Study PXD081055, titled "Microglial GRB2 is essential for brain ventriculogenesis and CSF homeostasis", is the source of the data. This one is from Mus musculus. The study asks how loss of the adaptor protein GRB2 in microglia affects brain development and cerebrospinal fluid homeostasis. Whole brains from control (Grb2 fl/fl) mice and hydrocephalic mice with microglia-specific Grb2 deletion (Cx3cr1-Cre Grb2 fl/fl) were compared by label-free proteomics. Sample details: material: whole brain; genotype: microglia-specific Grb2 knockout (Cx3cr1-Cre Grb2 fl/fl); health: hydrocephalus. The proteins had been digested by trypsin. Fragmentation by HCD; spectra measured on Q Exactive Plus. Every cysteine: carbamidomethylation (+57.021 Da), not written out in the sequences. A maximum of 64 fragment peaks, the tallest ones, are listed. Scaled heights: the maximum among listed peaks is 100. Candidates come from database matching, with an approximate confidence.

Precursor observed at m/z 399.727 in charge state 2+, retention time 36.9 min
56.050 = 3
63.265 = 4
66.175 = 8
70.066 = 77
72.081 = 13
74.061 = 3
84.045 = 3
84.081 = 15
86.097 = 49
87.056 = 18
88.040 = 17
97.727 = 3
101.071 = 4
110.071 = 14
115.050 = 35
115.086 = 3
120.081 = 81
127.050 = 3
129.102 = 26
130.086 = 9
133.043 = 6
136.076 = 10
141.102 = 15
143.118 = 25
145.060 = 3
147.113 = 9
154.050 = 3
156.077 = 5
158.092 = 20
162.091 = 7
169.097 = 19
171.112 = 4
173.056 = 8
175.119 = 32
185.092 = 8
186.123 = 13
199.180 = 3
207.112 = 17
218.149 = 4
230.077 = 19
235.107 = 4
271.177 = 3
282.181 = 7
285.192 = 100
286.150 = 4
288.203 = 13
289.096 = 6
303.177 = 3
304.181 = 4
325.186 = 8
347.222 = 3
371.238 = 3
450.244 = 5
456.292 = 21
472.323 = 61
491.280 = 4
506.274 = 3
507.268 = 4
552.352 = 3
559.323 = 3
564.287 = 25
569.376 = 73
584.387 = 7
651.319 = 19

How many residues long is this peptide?
Residues: 8.

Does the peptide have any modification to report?
No modification to report.

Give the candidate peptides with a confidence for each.
1. GGDPALIR (confidence 99%)

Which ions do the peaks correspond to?
175.119  y1
288.203  y2
472.323  y4
569.376  y5
285.192  y5 2+
115.050  b2
230.077  b3
158.092  y1-NH3
271.177  y2-NH3
552.352  y5-NH3
87.056  a2
141.102  internal PA-CO
145.060  internal GD-CO
169.097  internal PA
173.056  internal GD
282.181  internal PAL
70.066  immonium P
86.097  immonium L/I
88.040  immonium D
Further peaks fit a co-eluting peptide: FSGGFGAR, charge 2, m/z 399.70; its peaks: b2 235.107, y3 303.177, y4 450.244, y5 507.268, y6 564.287, y7 651.319